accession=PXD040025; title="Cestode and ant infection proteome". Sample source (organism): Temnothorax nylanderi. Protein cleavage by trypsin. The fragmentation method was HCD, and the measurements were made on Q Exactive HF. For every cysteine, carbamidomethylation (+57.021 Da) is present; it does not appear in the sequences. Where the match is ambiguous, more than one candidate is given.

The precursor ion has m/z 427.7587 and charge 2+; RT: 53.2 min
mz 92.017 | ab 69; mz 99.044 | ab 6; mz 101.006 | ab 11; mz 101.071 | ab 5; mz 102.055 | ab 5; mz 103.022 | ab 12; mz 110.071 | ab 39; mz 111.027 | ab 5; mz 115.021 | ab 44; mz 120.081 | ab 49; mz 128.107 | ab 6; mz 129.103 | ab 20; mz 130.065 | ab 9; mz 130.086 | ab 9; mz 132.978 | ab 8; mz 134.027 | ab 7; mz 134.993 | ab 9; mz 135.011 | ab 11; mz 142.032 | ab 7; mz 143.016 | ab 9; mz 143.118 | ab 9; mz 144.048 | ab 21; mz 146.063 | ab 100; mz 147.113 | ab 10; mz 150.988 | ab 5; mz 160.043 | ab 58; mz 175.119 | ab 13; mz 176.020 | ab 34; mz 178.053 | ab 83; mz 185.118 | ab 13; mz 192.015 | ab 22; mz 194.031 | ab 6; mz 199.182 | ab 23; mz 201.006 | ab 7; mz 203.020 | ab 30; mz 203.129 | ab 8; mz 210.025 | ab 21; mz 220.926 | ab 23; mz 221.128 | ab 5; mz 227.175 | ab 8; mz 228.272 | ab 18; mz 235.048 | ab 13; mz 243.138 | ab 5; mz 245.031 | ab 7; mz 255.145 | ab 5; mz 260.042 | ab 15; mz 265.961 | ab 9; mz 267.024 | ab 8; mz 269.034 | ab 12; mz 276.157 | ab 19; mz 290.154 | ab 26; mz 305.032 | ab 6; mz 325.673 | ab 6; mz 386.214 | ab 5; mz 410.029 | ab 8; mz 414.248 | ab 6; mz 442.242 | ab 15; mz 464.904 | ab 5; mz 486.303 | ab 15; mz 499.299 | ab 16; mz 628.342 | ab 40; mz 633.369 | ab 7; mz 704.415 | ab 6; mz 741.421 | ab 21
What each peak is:
102.055,imm. E
175.119,y1
199.182,a2
227.175,b2
255.145,y2-NH3
386.214,y3
499.299,y4
628.342,y5
741.421,y6
Putative peptide: ILEINPR (prob. 90%)
PTMs: none
Chemical formula: C38H67N11O11
Calculated mass: 853.5022 Da
Error: +0.8 ppm
Intensity explained: 12%
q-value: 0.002